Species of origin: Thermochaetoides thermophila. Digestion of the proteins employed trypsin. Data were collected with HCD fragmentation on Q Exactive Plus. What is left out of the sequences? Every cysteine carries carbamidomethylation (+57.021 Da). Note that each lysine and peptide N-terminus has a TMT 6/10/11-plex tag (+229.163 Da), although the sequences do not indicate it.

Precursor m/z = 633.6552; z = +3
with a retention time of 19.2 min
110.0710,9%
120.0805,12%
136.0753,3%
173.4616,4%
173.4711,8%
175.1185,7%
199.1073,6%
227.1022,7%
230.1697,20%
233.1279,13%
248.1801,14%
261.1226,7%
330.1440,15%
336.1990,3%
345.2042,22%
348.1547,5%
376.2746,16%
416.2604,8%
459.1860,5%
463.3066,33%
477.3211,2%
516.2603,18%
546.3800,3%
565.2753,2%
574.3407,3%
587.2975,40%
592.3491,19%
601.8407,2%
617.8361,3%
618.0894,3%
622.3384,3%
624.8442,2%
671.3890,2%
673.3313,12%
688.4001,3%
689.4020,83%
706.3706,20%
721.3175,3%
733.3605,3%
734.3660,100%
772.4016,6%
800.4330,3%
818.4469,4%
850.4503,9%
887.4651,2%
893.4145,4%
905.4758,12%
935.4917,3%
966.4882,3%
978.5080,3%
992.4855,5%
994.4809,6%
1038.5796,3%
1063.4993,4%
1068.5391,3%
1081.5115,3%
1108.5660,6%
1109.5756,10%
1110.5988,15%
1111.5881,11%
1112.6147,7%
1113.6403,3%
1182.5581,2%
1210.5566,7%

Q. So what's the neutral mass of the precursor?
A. Neutral mass = 3 × (m/z − 1.00728) = 1897.944 Da.

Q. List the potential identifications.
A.
1. NGDAFPYSEPESK - almost certain

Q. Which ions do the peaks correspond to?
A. 120.08 -> imm. F | 136.08 -> imm. Y | 199.11 -> EP-CO internal | 227.10 -> EP internal | 230.17 -> cleaved tag | 233.13 -> PY-CO internal | 261.12 -> PY internal | 330.14 -> PYS-H2O internal | 336.20 -> y4-H2O²⁺ | 345.20 -> y4²⁺ | 348.15 -> PYS internal | 376.27 -> y1 | 463.31 -> y2 | 516.26 -> b3 | 574.34 -> y3-H2O | 587.30 -> b4 | 592.35 -> y3 | 671.39 -> y4-H2O | 689.40 -> y4 | 706.37 -> a5 | 734.37 -> b5 | 800.43 -> y5-H2O | 818.45 -> y5 | 887.47 -> y6-H2O | 905.48 -> y6 | 966.49 -> a7 | 994.48 -> b7 | 1063.50 -> b8-H2O | 1068.54 -> y7 | 1081.51 -> b8 | 1182.56 -> a9 | 1210.56 -> b9

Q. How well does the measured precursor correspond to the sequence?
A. Compared with the calculated m/z (633.6561), the error amounts to -1.4 ppm.